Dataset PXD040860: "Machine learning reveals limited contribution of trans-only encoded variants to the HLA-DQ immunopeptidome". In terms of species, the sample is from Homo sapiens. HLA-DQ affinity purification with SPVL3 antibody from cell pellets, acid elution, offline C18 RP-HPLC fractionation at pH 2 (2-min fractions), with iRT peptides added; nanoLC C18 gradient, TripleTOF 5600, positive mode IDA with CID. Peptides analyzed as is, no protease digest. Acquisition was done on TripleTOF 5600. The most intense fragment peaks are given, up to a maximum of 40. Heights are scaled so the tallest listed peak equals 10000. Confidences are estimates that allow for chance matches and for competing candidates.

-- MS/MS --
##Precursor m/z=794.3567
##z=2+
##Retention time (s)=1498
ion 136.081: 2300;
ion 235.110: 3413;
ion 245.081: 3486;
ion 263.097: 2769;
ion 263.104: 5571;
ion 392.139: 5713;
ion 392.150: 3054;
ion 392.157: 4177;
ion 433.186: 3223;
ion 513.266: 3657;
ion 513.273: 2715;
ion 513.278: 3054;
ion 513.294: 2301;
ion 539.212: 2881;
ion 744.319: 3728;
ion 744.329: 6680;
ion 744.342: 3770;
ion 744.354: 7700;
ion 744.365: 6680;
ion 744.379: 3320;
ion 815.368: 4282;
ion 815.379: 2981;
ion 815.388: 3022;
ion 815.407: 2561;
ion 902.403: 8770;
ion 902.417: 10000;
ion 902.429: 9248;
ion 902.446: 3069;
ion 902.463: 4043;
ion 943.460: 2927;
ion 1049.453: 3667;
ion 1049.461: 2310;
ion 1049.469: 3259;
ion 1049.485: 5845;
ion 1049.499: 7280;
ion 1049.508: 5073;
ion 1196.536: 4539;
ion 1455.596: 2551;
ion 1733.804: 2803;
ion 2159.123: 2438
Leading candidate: FDEFFSAGCAPGSPR [confident]
Modified residues: none
Chemical formula: C71H98N18O22S
Error: +10.4 ppm
Intensity explained: 26%
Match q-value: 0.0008
Protein: Serotransferrin (TF, Q29443)
Location: 499-513
Measured neutral mass: 1586.699 Da
Order taken from the database: F1-D2, G8-A10, P11-R15
Labelled peaks: {"a2": 235.110, "b2": 263.104, "b3": 392.150, "y5": 513.278, "b4": 539.212, "y8": 744.342, "y9": 815.379, "y10": 902.417, "y11": 1049.485, "y12": 1196.536}